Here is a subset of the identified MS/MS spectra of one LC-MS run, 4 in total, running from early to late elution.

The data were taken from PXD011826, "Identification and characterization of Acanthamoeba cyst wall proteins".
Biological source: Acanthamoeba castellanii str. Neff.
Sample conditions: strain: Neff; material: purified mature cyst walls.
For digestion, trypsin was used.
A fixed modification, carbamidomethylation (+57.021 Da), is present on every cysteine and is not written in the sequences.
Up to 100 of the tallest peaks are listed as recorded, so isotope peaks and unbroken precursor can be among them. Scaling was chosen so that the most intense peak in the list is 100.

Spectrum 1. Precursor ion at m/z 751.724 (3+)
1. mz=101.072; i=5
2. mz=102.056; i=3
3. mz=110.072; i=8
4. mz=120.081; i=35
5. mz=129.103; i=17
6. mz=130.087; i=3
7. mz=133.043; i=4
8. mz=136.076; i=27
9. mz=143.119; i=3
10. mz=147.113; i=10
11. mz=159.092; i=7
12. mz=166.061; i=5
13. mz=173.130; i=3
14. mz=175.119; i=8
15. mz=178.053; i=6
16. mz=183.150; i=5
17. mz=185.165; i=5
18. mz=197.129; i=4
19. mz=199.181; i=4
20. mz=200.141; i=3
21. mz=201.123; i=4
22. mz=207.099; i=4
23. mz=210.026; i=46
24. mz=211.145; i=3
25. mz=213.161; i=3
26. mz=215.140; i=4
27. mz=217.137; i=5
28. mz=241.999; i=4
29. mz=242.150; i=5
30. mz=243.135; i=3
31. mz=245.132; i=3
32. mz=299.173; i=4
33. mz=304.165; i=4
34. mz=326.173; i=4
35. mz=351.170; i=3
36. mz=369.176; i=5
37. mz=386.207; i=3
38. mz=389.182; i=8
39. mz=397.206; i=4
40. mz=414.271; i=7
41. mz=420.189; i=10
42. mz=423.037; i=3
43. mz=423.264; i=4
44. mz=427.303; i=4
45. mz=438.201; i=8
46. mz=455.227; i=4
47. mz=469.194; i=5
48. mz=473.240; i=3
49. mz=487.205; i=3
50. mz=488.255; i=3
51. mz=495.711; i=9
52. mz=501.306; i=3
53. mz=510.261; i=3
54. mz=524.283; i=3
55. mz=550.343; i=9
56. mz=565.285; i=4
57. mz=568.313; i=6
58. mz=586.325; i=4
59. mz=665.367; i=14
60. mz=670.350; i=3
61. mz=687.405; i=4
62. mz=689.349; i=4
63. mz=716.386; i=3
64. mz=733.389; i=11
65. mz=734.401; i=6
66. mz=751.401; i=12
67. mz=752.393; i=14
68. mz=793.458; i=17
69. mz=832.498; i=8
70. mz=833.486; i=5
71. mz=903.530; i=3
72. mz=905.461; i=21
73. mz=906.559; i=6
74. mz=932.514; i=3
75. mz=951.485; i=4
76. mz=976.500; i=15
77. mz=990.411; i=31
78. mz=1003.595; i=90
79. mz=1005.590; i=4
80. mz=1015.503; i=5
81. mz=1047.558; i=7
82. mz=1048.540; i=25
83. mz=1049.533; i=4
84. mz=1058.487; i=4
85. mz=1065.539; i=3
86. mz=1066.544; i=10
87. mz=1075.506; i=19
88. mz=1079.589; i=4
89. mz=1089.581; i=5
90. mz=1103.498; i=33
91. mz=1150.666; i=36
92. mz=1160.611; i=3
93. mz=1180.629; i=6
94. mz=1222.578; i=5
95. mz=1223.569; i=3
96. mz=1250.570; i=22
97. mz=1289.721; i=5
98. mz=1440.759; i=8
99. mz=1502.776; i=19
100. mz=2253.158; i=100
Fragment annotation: 102.056 [Imm-E], 120.081 [Imm-F], 133.043 [Imm-C(cam)], 136.076 [Imm-Y], 175.119 [y1], 217.137 [a2], 245.132 [b2], 495.711 [b8^2], 665.367 [y5], 670.350 [y16^3], 793.458 [y6], 990.411 [b8], 1003.595 [y8], 1075.506 [a9], 1103.498 [b9], 1150.666 [y9], 1222.578 [a10], 1250.570 [b10], 2253.158 [p]
Best candidate: MIERECNGIFPLKDVYIR
ID confidence: 99%
Could also be: n/a
Formula: C100H161N27O28S2
Bond coverage: 7 of 17

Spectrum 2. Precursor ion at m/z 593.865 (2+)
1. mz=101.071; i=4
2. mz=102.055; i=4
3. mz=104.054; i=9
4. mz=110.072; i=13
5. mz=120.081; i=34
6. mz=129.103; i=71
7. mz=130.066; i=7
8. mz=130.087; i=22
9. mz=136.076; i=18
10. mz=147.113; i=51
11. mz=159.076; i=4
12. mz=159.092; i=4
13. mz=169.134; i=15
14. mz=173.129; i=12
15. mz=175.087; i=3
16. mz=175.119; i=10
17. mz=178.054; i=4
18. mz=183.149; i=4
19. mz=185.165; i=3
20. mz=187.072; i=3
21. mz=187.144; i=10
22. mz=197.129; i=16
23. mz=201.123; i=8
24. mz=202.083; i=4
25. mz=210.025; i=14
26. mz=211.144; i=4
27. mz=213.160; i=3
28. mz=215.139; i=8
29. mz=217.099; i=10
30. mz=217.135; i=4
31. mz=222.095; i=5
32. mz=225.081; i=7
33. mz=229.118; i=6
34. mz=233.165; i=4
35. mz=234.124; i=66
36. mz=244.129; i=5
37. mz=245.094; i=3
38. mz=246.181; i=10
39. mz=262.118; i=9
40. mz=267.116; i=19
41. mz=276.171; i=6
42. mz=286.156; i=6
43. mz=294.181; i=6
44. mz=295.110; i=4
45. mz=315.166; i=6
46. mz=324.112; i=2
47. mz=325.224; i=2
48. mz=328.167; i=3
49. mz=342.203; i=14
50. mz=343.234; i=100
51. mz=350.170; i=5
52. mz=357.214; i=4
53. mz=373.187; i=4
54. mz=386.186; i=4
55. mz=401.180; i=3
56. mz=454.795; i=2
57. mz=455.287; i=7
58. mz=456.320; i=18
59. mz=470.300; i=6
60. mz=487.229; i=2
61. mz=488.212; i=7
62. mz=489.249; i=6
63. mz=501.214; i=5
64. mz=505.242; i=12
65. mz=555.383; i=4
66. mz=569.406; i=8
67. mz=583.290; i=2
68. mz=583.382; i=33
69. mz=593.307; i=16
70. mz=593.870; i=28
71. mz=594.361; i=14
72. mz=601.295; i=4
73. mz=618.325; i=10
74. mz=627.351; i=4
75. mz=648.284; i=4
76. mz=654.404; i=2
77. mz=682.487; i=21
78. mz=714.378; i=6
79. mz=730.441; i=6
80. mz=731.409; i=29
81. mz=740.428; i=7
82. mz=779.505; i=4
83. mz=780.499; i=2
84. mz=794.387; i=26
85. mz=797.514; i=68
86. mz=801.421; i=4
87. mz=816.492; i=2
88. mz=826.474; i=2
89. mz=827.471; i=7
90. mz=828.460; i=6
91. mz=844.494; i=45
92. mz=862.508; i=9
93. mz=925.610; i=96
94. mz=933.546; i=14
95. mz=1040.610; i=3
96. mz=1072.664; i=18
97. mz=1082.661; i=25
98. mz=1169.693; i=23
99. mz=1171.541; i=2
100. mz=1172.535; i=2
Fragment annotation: 120.081 [Imm-F], 129.103 [y1-H2O], 130.087 [y1-NH3], 147.113 [y1], 169.134 [int PV-CO], 183.149 [int LP-CO], 197.129 [int PV], 201.123 [int DL-CO], 211.144 [int LP], 229.118 [int DL], 234.124 [a2], 244.129 [int KD], 245.094 [b2-NH3], 246.181 [y2], 262.118 [b2], 276.171 [int FK], 325.224 [y3-H2O], 342.203 [int DLL], 343.234 [y3], 357.214 [int KDL], 373.187 [b3-NH3], 454.795 [y8-NH3^2], 455.287 [int DLLL], 456.320 [y4], 470.300 [int KDLL], 487.229 [b4-H2O], 488.212 [b4-NH3], 505.242 [b4], 569.406 [y5], 601.295 [b5-NH3], 618.325 [b5], 682.487 [y6], 714.378 [b6-NH3], 731.409 [b6], 779.505 [y7-H2O], 797.514 [y7], 827.471 [b7-NH3], 844.494 [b7], 925.610 [y8], 1040.610 [b9]
Best candidate: NFKDLLLPVK
ID confidence: 99%
Could also be: n/a
Formula: C57H95N13O14
Bond coverage: 8 of 9

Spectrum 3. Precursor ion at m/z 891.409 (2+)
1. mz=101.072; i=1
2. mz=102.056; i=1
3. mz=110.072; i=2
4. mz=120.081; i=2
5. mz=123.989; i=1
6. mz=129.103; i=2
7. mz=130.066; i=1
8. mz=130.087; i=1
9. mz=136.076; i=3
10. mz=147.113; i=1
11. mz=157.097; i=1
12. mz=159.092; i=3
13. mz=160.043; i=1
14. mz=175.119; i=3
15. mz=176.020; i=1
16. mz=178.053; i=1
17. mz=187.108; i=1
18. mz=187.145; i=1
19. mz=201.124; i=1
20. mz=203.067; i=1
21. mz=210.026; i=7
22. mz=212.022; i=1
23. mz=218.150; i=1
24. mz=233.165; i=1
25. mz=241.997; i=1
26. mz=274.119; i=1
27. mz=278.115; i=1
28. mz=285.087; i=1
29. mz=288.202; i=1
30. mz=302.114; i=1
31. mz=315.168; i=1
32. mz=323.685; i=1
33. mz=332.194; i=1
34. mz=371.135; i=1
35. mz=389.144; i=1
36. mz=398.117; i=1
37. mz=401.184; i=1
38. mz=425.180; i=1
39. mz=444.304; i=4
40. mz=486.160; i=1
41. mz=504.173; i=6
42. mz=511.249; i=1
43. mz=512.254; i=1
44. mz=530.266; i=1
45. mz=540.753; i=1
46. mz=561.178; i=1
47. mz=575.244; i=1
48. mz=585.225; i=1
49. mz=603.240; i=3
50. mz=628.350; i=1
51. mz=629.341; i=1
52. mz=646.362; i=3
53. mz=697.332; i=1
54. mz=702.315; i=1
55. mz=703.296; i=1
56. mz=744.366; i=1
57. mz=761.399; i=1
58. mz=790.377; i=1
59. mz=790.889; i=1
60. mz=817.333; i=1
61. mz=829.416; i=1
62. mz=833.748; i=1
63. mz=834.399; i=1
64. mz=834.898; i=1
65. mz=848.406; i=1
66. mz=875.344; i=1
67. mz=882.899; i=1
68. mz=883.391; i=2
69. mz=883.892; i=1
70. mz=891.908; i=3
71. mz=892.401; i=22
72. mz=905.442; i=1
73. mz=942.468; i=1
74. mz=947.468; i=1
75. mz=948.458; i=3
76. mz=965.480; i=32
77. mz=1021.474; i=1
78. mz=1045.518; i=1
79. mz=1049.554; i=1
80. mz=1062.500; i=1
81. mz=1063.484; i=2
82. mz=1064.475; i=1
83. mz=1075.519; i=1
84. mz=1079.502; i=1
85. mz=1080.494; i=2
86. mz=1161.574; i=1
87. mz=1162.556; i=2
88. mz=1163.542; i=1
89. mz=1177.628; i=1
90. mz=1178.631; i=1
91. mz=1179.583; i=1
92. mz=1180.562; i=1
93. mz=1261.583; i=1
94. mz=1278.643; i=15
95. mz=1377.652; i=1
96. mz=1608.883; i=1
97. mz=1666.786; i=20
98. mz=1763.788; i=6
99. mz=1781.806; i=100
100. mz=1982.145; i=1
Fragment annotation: 120.081 [Imm-F], 159.092 [Imm-W], 175.119 [y1], 203.067 [b2], 274.119 [int SW], 288.202 [y2], 302.114 [int WD], 371.135 [b3-H2O], 389.144 [b3], 401.184 [int WDV], 444.304 [y3], 486.160 [b4-H2O], 504.173 [b4], 540.753 [y9^2], 575.244 [a5], 585.225 [b5-H2O], 603.240 [b5], 628.350 [y5-H2O], 629.341 [y5-NH3], 646.362 [y5], 697.332 [y12^2], 702.315 [b6], 744.366 [y6-NH3], 761.399 [y6], 790.377 [y13^2], 817.333 [b7], 882.899 [p-NH3^2], 947.468 [y8-H2O], 948.458 [y8-NH3], 965.480 [y8], 1062.500 [y9-H2O], 1063.484 [y9-NH3], 1161.574 [y10-H2O], 1162.556 [y10-NH3], 1179.583 [y10], 1278.643 [y11], 1666.786 [y14], 1781.806 [p]
Best candidate: DSWDVVDGFDSDRLR
ID confidence: 99%
Could also be: n/a
Formula: C76H112N22O28
Bond coverage: 12 of 14

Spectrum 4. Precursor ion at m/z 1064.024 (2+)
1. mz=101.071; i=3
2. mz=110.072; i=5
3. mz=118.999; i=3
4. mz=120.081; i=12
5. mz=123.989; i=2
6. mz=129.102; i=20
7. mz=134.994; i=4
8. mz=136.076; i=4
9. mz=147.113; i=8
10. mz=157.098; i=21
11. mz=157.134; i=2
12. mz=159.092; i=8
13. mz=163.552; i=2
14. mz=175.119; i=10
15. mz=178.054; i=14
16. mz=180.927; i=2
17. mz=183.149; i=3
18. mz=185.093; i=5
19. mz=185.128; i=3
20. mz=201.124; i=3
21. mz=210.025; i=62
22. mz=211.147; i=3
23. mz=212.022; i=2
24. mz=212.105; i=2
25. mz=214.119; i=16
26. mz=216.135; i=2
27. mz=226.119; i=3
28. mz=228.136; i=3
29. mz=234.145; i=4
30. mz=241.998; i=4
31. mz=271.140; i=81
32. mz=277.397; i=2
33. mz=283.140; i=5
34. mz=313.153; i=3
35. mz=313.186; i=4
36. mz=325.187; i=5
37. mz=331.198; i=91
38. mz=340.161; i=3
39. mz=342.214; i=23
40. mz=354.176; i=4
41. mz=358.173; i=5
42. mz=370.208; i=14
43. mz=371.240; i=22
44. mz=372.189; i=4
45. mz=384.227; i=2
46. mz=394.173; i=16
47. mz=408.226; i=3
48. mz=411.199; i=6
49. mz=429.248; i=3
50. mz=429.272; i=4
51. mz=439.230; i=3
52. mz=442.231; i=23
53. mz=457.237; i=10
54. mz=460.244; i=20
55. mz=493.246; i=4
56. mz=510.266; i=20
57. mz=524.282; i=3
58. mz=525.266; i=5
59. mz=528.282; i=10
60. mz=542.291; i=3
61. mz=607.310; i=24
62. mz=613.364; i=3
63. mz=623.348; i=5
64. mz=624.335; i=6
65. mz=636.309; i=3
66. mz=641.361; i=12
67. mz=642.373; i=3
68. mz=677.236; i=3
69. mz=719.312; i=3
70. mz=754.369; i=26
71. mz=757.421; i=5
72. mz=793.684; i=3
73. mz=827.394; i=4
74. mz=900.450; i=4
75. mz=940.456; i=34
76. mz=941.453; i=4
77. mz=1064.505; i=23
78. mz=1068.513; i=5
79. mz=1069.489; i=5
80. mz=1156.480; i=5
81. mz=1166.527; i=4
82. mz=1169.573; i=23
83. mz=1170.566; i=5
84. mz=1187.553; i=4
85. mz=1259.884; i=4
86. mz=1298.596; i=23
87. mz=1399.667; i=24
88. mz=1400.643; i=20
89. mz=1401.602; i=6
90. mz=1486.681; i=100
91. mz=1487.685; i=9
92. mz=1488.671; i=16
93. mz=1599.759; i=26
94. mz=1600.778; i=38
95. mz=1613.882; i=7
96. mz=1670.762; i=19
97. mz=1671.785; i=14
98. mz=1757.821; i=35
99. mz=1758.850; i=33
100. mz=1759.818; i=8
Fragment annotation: 101.071 [Imm-Q], 120.081 [Imm-F], 129.102 [a2], 147.113 [y1], 157.098 [b2], 157.134 [int AL-CO], 159.092 [Imm-W], 185.093 [int PS], 185.128 [int AL], 201.124 [int LS], 214.119 [int VN], 216.135 [y2-H2O], 234.145 [y2], 271.140 [b3], 313.186 [y3-H2O], 331.198 [y3], 342.214 [a4], 370.208 [b4], 372.189 [int NVSA], 429.248 [a5], 439.230 [b5-H2O], 442.231 [y4-H2O], 457.237 [b5], 460.244 [y4], 510.266 [b6-H2O], 528.282 [b6], 607.310 [y5], 613.364 [a7], 623.348 [b7-H2O], 624.335 [b7-NH3], 641.361 [b7], 754.369 [y6], 827.394 [y14-NH3^2], 940.456 [y7], 941.453 [y7 iso1], 1068.513 [y8], 1169.573 [y9], 1170.566 [y9 iso1], 1298.596 [y10], 1399.667 [y11], 1486.681 [y12], 1487.685 [y12 iso1], 1599.759 [y13], 1757.821 [y15]
Best candidate: GVNVSALSTETQWFFEPSK
ID confidence: 99%
Could also be: n/a
Formula: C97H143N23O31
Bond coverage: 17 of 18